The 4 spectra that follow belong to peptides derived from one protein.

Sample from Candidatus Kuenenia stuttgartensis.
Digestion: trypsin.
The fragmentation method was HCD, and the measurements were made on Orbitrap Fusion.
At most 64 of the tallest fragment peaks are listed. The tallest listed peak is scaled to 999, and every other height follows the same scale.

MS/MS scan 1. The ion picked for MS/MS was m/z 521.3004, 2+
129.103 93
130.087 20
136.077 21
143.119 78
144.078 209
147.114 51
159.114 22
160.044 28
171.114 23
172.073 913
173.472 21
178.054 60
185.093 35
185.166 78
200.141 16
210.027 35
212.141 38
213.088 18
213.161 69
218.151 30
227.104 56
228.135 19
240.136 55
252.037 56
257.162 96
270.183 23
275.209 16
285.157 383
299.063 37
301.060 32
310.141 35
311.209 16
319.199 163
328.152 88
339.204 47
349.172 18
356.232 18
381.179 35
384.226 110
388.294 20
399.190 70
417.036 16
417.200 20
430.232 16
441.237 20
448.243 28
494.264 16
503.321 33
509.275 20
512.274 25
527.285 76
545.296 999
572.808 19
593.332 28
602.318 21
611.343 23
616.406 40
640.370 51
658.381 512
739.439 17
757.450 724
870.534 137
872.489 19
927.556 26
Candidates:
* (+57.02)-GGIVLPETAK - probable
Marked peaks: 129.103 = y1-18, 130.087 = y1-17, 143.119 = internal GI-28, 144.078 = a2, 147.114 = y1, 171.114 = internal GI, 172.073 = b2, 185.166 = internal IV-28, 200.141 = y2-18, 213.161 = internal IV, 218.151 = y2, 227.104 = internal PE, 257.162 = a3, 270.183 = internal GIV, 285.157 = b3, 310.141 = internal PET-18, 319.199 = y3, 328.152 = internal PET, 356.232 = a4, 384.226 = b4, 399.190 = internal PETA, 430.232 = y4-18, 441.237 = internal LPET, 448.243 = y4, 527.285 = y5-18, 545.296 = y5, 640.370 = y6-18, 658.381 = y6, 739.439 = y7-18, 757.450 = y7, 870.534 = y8, 927.556 = y9

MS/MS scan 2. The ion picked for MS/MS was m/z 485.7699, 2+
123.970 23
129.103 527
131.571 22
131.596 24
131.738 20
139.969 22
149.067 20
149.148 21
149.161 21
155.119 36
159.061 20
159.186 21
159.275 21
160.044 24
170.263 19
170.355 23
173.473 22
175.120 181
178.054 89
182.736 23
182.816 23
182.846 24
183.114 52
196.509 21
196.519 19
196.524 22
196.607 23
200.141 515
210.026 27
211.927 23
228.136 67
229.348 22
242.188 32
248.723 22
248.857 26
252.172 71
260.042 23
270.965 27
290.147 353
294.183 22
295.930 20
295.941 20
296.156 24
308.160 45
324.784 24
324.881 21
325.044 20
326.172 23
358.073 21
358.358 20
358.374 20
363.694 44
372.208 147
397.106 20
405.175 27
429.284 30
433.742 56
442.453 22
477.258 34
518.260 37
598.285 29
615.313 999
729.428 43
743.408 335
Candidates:
* NIKPLDDR - confident
Marked peaks: 175.120 = y1, 200.141 = a2, 228.136 = b2, 242.188 = internal IK, 290.147 = y2, 308.160 = y5^2, 326.172 = internal PLD, 363.694 = y6-17^2, 372.208 = y6^2, 405.175 = y3, 477.258 = p-17^2, 518.260 = y4, 598.285 = y5-17, 615.313 = y5, 743.408 = y6

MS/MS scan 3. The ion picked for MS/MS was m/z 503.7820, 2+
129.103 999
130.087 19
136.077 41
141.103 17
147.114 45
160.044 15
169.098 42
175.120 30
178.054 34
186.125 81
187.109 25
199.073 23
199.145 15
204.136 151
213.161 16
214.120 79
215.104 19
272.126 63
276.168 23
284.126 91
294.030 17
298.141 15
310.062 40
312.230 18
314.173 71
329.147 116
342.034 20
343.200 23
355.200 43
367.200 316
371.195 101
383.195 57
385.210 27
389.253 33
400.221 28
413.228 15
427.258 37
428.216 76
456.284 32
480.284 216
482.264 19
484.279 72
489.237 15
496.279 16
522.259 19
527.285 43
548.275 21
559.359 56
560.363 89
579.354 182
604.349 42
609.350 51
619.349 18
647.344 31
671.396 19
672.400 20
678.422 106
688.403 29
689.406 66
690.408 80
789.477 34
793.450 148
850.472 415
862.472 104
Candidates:
* (+57.02)-VGDVVLYGK - probable
Marked peaks: 129.103 = a1, 130.087 = y1-17, 136.077 = Y immonium, 147.114 = y1, 186.125 = a2, 187.109 = y2-17, 199.145 = internal VV, 204.136 = y2, 213.161 = internal VL, 214.120 = b2, 215.104 = internal DV, 272.126 = internal GDV, 312.230 = internal VVL, 314.173 = internal DVV, 329.147 = b3, 367.200 = y3, 371.195 = internal GDVV, 400.221 = a4, 427.258 = internal DVVL, 428.216 = b4, 480.284 = y4, 527.285 = b5, 579.354 = y5, 678.422 = y6, 793.450 = y7, 850.472 = y8

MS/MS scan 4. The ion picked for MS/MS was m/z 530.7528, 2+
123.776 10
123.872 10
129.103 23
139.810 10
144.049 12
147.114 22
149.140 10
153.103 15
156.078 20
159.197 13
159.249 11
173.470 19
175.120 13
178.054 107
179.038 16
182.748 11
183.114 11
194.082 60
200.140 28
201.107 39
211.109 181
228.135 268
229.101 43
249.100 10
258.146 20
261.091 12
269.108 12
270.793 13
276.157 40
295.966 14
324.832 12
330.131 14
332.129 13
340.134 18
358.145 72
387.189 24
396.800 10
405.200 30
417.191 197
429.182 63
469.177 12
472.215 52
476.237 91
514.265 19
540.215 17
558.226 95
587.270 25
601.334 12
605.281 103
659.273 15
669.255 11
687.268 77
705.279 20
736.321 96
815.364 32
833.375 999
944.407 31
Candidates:
* VQPMEAEEK - confident
Marked peaks: 129.103 = y1-18, 147.114 = y1, 200.140 = a2, 201.107 = internal PM-28, 211.109 = b2-17, 228.135 = b2, 229.101 = internal PM, 258.146 = y2-18, 261.091 = internal ME, 276.157 = y2, 330.131 = internal EAE, 332.129 = internal MEA, 340.134 = internal PME-18, 358.145 = internal PME, 387.189 = y3-18, 405.200 = y3, 417.191 = y7^2, 429.182 = internal PMEA, 472.215 = y8-18^2, 476.237 = y4, 558.226 = internal PMEAE, 587.270 = y5-18, 605.281 = y5, 687.268 = internal PMEAEE, 736.321 = y6, 815.364 = y7-18, 833.375 = y7, 944.407 = y8-17

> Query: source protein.
Co-chaperonin GroES (groES, Q1PY42, Kuenenia stuttgartiensis).

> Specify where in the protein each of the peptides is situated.
NIKPLDDR (3-10), VQPMEAEEK (13-21), GGIVLPETAK (24-33), VGDVVLYGK (62-70).

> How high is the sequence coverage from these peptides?
38% of the protein: 36 of 96 residues.